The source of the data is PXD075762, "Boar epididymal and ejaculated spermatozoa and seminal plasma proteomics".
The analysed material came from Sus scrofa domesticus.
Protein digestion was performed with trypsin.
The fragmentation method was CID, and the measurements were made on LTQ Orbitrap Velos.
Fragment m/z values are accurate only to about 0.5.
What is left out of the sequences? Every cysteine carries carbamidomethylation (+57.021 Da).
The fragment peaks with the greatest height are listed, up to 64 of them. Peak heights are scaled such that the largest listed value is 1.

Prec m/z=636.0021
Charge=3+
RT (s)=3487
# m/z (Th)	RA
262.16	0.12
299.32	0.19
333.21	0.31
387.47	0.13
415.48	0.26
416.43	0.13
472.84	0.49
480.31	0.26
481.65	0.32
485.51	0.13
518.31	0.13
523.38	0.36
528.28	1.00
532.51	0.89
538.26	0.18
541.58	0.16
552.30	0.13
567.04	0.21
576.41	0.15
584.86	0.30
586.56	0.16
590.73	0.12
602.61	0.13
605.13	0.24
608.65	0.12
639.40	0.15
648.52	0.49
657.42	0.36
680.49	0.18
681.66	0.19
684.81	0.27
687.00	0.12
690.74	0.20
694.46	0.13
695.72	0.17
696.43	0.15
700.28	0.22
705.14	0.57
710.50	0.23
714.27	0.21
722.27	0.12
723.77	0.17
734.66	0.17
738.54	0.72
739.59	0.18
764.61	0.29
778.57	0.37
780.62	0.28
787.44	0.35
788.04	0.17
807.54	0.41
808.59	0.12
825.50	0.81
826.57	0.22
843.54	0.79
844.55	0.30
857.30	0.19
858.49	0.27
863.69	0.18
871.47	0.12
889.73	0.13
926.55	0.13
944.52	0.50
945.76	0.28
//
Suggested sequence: REEIPLSHTYSIFWK
Est. probability: 0.99
Other candidates: none found
Modified residues: none | Monoisotopic mass: 1904.9785 Da | Explained intensity: 53% | Source protein: Uncharacterized protein (A0A8D0IXJ1) | Organism: Sus scrofa | Residues whose order the peaks leave open: R1-I4, P5-L6, W14-K15
Labelled peaks: y(2) 333.21, y(3) 480.31, y(5) 680.49, y(6) 843.54, y(7) 944.52, y(7)++ 472.84, y(8)++ 541.58, y(9)++ 584.86, b(4) 528.28, b(6) 738.54, b(7) 825.50, b(8)++ 481.65, b(9)++ 532.51, b(11)++ 657.42, b(13)++ 787.44, b(11)-H2O++ 648.52, b(13)-H2O++ 778.57, a(6) 710.50, b(6) isotope 739.59, b(7) isotope 826.57, y(6) isotope 844.55